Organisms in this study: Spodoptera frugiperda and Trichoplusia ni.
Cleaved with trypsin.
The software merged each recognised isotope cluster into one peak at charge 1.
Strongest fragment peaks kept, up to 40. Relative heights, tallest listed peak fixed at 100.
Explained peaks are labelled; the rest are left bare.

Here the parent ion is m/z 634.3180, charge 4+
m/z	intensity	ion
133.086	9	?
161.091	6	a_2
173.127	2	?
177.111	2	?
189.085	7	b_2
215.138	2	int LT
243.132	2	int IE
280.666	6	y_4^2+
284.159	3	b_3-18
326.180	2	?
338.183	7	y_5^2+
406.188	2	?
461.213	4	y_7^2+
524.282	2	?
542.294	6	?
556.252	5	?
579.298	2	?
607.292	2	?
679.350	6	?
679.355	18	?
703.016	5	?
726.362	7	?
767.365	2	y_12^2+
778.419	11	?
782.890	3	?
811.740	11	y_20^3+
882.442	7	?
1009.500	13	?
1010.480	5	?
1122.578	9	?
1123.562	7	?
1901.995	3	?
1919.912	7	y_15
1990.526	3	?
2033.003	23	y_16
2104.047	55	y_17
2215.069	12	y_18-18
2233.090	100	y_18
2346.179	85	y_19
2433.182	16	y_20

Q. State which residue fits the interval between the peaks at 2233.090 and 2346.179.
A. The gap is 113.089, which matches leucine or isoleucine (L/I), residue mass 113.084.

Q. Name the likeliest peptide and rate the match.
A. TSIEALTERLEQIEMDDTQRR, 0.99